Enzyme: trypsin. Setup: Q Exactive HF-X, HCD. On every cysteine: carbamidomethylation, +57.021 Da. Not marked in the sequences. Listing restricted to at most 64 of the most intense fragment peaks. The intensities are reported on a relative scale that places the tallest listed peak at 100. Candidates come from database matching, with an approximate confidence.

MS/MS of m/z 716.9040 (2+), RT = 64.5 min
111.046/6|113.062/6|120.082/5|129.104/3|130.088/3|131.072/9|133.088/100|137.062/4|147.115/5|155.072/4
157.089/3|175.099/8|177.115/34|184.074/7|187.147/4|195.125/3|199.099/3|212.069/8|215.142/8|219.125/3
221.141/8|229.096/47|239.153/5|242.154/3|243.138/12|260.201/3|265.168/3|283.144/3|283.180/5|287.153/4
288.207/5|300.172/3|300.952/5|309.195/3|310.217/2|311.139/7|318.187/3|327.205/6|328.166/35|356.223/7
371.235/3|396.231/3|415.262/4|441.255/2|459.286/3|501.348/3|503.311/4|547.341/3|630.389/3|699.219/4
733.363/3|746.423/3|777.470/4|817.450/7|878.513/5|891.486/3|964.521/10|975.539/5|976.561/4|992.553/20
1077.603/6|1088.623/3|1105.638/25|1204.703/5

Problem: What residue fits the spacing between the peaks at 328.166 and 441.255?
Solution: A residue mass of 113.084, that of leucine or isoleucine (L/I), matches the observed gap of 113.089.

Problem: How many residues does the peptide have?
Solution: It has 12 residues.

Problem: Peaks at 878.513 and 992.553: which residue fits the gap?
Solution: Here the gap is 114.040, a match for asparagine (N) with its residue mass of 114.043.

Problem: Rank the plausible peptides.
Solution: NNVINTFEQLLK - 0.99

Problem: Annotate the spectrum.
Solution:
229.096: b2
328.166: b3
1105.638: y9
992.553: y8
212.069: b2-NH3
311.139: b3-NH3
327.205: int(NVI)
1204.703: y10
147.115: y1
878.513: y7
975.539: y8-NH3
120.082: Imm-F
777.470: y6
300.172: a3
1088.623: y9-NH3
630.389: y5
260.201: y2
129.104: y1-H2O
130.088: y1-NH3
501.348: y4
441.255: b4

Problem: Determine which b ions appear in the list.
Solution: b2, b3 and b4.

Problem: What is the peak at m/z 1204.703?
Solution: That peak, m/z 1204.703, is y10: the last 10 residues (VINTFEQLLK), charge 1+.